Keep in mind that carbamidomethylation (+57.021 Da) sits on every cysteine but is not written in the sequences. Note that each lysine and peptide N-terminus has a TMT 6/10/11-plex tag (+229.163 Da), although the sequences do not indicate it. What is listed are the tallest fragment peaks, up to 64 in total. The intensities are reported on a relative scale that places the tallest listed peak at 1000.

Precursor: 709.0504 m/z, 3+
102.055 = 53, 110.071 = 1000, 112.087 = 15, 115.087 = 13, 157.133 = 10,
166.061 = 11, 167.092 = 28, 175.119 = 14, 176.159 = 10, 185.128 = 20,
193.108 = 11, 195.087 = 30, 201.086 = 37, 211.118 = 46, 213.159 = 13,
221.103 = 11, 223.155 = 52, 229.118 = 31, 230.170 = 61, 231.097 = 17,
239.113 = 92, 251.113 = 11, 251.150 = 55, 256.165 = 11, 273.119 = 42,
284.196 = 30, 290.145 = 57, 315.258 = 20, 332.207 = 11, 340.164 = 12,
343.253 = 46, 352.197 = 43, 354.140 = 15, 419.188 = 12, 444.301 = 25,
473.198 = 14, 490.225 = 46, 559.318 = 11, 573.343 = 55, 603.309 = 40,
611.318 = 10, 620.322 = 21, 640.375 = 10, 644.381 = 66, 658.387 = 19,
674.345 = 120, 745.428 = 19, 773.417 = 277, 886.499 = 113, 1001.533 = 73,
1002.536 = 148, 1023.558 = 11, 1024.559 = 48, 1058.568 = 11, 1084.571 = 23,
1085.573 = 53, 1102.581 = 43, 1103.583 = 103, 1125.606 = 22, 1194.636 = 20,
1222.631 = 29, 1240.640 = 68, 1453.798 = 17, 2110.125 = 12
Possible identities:
#1 LTEAEIDTHLVAIAERD (99%)
Modified residues: only the fixed ones
Formula: C89[13C]4H154N23[15N]O32
Monoisotopic mass: 2124.1266 Da
Mass error: +1.3 ppm
Intensity explained: 79%
Bonds covered: 14 of 16
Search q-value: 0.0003
From protein: Proteasome subunit alpha type (NEMVEDRAFT_v1g238636, A7RIX7)
Protein's organism: Nematostella vectensis
Neutral mass: 2124.129 Da
Stretches of unproven order: L10-V11, R16-D17
Explained peaks: immonium E at 102.055 | immonium H at 110.071 | immonium R-NH3 at 112.087 | int AI-CO at 157.133 | int AI at 185.128 | int EA at 201.086 | int TH-CO at 211.118 | int LV at 213.159 | int TH-H2O at 221.103 | int HL-CO at 223.155 | int ID at 229.118 | cleaved tag at 230.170 | int TE at 231.097 | int TH at 239.113 | int HL at 251.150 | int AIA at 256.165 | y2-NH3 at 273.119 | int LVA at 284.196 | y2 at 290.145 | a1 at 315.258 | b1 at 343.253 | int THL at 352.197 | int DTH at 354.140 | y3 at 419.188 | b2 at 444.301 | y4-NH3 at 473.198 | y4 at 490.225 | b3 at 573.343 | y5 at 603.309 | b9-H2O^2+ at 611.318 | b9^2+ at 620.322 | b4 at 644.381 | y6 at 674.345 | a5 at 745.428 | b5 at 773.417 | b6 at 886.499 | b7 at 1001.533 | y9 at 1023.558 | b8-H2O at 1084.571 | b8 at 1102.581

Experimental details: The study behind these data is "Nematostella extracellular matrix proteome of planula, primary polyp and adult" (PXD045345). Sampled organism(s): Nematostella vectensis. Sample details: material: decellularized mesoglea (extracellular matrix). Digestion of the proteins employed trypsin. Spectra from Q Exactive.